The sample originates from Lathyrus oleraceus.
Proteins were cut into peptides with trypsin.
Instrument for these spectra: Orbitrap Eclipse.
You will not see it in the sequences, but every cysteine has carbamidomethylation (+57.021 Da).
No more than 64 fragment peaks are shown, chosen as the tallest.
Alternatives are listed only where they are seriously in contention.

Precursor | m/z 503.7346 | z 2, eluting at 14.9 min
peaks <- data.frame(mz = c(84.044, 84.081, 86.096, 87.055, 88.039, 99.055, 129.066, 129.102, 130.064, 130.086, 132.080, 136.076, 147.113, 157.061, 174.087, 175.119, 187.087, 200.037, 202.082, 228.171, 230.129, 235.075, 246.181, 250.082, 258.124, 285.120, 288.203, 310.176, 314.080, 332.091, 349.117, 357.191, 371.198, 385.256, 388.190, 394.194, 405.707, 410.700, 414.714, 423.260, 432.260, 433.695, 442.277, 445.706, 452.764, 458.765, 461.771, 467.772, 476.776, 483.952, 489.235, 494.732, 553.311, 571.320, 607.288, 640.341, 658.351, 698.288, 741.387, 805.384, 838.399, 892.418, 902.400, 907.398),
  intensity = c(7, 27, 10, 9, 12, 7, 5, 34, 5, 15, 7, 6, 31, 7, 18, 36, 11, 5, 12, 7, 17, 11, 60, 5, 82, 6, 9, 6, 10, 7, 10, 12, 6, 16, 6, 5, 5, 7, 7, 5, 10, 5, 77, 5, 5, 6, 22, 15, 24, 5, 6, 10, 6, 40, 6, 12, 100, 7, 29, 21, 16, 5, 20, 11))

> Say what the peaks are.
175.12 y1+ | 288.20 y2+ | 385.26 y3+ | 442.28 y4+ | 571.32 y5+ | 658.35 y6+ | 805.38 y7+ | 892.42 y8+ | 202.08 b2+ | 349.12 b3+ | 553.31 y5-H2O+ | 640.34 y6-H2O+ | 741.39 y7-CH4SO+ | 394.19 y7-H2O++ | 285.12 b3-CH4SO+ | 332.09 b3-NH3+ | 87.06 a1+ | 174.09 a2+ | 494.73 p-H2O++ | 84.04 imm E-H2O | 86.10 imm L/I

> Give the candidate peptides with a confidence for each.
NSM(ox)SEGPLR
Chance of being right: 0.99

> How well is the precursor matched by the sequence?
Expected m/z 503.7347; deviation -0.3 ppm.

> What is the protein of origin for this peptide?
Light-harvesting complex-like protein ohp2 (KIW84_065149, A0A9D5A721, Pisum sativum), residues 67 to 75.

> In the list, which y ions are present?
y1, y2, y3, y4, y5, y6, y7 and y8.